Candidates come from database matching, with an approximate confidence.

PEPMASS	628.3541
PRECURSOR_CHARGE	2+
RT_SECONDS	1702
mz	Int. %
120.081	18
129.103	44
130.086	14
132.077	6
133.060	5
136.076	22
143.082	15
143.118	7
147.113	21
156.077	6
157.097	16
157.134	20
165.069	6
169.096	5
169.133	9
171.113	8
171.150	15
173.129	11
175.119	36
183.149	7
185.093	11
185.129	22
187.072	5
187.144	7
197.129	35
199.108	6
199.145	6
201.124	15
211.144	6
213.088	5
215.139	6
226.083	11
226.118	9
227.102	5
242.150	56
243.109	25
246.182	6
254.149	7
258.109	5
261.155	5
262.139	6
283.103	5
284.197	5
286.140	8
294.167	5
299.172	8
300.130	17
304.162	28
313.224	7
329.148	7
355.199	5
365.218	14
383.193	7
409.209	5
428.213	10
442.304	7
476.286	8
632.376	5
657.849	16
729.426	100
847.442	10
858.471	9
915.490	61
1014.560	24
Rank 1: AAVVGEPGVTVTR (99%)
Mods: none | Calculated monoisotopic mass: 1254.6932 Da | Matched intensity: 39% | Bonds covered: 8 of 12 | Precursor neutral mass: 1254.694 Da
Ions assigned:
mz,ion
729.43,y7
915.49,y9
242.15,b3
175.12,y1
1014.56,y10
143.08,b2
365.22,y7++
858.47,y8
286.14,int. VGE
476.29,y4
254.15,int. PGV
383.19,int. VGEP
355.20,int. PGVT
632.38,y6

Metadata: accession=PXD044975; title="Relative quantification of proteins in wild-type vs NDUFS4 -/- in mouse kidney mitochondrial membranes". Sample species: Mus musculus. Experimental condition: material: kidney mitochondrial membranes; genotype: Ndufs4 knockout (-/-); health: Leigh syndrome model; time: age 4-5 weeks. Enzyme: trypsin. Acquired on Q Exactive HF with HCD.